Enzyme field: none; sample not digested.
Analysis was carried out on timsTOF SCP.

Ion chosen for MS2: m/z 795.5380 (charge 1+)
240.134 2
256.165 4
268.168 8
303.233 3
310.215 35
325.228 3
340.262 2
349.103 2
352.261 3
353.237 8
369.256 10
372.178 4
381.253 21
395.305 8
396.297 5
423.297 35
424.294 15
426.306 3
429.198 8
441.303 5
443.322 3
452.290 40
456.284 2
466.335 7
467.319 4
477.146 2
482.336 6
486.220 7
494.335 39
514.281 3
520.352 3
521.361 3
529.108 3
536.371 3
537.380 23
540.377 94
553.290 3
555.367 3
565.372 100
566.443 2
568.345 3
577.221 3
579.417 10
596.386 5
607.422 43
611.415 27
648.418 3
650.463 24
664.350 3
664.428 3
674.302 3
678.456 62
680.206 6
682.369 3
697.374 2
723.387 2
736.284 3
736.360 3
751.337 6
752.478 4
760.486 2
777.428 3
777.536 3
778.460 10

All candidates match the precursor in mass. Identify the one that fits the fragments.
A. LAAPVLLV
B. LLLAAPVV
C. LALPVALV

(A)

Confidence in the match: confident
Ion assignments: b(6) 565.372, y(5) 540.377, b(7) 678.456, b(5) 452.290, internal-PVL 310.215, internal-PVLL 423.297, y(6) 611.415, a(7) 650.463, a(6) 537.380, internal-APVL 381.253, a(5) 424.294, internal-APV 268.168, b(3) 256.165, y(4) 443.322, internal-AAP 240.134